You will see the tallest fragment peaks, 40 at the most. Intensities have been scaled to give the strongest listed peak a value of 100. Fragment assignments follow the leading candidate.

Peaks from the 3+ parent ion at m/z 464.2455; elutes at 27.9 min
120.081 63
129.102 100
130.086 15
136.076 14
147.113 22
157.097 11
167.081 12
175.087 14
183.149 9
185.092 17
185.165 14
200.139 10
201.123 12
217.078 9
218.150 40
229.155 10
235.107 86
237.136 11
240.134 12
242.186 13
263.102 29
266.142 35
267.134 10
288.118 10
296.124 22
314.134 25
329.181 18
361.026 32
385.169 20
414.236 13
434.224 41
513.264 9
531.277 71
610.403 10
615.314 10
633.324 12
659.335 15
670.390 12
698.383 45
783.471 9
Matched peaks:
- y1 +K, 147.113
- y2 +A, 218.150
- y4 +SE, 434.224
- y5 +P, 531.277
- y5++, 266.142
- y7 +GA, 659.335
- b2 +DF, 263.102
- b5 +LKE, 633.324
- y1-H2O, 129.102
- y1-NH3, 130.086
- y2-H2O, 200.139
- y2-NH3, 201.123
- y3-H2O, 329.181
- y5-H2O, 513.264
- b5-H2O, 615.314
- a2, 235.107
- VG internal, 157.097
- PS-H2O internal, 167.081
- PS internal, 185.092
- LK internal, 242.186
- SEA internal, 288.118
- PSE-H2O internal, 296.124
- PSE internal, 314.134
- APSE internal, 385.169
- KEVG internal, 414.236
- imm(F), 120.081
Best match: DFLKEVGAPSEAK, probability 99%
Modifications: none; Theoretical neutral mass: 1389.7140 Da; Bonds covered: 7 of 12; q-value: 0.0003; Precursor neutral mass: 1389.715 Da

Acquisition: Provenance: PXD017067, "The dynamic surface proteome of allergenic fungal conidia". The sample: organism: Alternaria alternata; material: resting conidia. Protease for the digest: trypsin. Acquisition was done on Q Exactive.